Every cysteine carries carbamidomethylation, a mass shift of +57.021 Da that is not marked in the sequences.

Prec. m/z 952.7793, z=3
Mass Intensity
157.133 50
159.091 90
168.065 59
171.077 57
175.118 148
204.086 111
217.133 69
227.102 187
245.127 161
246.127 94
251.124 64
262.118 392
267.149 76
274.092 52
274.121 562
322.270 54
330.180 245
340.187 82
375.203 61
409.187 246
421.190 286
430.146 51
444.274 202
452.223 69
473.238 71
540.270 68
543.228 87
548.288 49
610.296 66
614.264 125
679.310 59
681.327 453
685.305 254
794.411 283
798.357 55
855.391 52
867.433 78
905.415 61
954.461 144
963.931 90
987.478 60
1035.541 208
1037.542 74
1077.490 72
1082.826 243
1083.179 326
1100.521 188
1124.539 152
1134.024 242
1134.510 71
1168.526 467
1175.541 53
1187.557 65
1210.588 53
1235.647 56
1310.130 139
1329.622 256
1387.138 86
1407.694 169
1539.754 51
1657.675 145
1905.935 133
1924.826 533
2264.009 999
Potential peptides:
- FNFLAPELPAVSEFSTSETM[Oxidation]GHSADR: 40%
- another sequence or form: 60%
Neutral mass: 2855.316 Da
Marked peaks:
y1	175.118
y15	1657.675
y18	1924.826
y21	2264.009
b2	262.118
b3	409.187
internal PEL	340.187
internal NFL	375.203

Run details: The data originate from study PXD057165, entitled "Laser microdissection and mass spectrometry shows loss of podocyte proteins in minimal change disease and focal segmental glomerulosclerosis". The sample derives from Homo sapiens. Protein cleavage by trypsin. Mass spectrometer used: Q Exactive.